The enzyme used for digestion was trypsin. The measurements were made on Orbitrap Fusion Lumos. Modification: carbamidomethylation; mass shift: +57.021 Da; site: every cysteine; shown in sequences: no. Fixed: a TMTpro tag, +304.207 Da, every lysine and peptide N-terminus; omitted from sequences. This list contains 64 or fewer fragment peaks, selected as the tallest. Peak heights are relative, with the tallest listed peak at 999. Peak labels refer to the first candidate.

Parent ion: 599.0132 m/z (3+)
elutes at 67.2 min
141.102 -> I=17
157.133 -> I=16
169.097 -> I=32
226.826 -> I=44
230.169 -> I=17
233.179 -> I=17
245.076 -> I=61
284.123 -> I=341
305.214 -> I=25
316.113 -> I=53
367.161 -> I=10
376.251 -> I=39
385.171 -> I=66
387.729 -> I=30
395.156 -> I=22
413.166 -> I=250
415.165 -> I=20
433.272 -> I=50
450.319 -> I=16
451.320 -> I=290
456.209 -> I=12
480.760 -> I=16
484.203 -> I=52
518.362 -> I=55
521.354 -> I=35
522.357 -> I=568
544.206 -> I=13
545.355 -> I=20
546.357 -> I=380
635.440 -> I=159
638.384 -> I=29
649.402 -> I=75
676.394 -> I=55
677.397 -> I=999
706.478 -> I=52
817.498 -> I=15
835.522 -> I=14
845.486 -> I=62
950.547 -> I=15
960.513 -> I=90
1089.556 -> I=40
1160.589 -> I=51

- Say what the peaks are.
  * 141.102 = int. PA-CO
* 169.097 = int. PA
* 245.076 = int. DE
* 284.123 = int. PAD
* 305.214 = tag ion
* 316.113 = int. ADE
* 376.251 = b1+
* 413.166 = int. PADE
* 415.165 = int. MPAD
* 433.272 = b2+
* 451.320 = y1+
* 484.203 = int. PADEA
* 518.362 = a3+
* 522.357 = y2+
* 546.357 = b3+
* 635.440 = y3+
* 649.402 = a4+
* 677.397 = b4+
* 706.478 = y4+
* 835.522 = y5+
* 845.486 = b6+
* 950.547 = y6+
* 960.513 = b7+
* 1089.556 = b8+
* 1160.589 = b9+

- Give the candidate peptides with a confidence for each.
  - AGLMPADEAIAK, high

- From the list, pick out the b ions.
  b1, b2, b3, b4, b6, b7, b8 and b9.

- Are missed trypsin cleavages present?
  No.

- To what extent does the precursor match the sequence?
  -1.6 ppm, based on a calculated m/z of 599.0142.

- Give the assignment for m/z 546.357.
  What appears at m/z 546.357 is b3+, namely the first 3 residues (AGL), charge 1+.